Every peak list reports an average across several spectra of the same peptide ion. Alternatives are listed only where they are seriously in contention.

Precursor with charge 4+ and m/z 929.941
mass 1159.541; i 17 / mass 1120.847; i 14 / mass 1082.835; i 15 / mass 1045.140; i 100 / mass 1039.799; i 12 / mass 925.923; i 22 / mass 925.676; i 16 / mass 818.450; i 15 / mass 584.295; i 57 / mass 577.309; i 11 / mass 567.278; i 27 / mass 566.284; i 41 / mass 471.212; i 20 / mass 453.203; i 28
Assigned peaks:
- 1045.140: y29(3+)
- 584.295: b5
- 566.284: b5-H2O
- 453.203: b4-H2O
- 567.278: y11(2+)
- 925.923: precursor-NH3(4+) M+1
- 471.212: b4
- 925.676: precursor-NH3(4+)
- 1082.835: y30(3+)
- 818.450: y8
- 1120.847: y31(3+)
- 577.309: y5
Candidates:
  ENLNLPLDTPVSLEHDIHDSDDNADEGAIISTEK | uncertain, 60%

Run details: The sample was prepared from Zea mays. Ions fragmented via CID.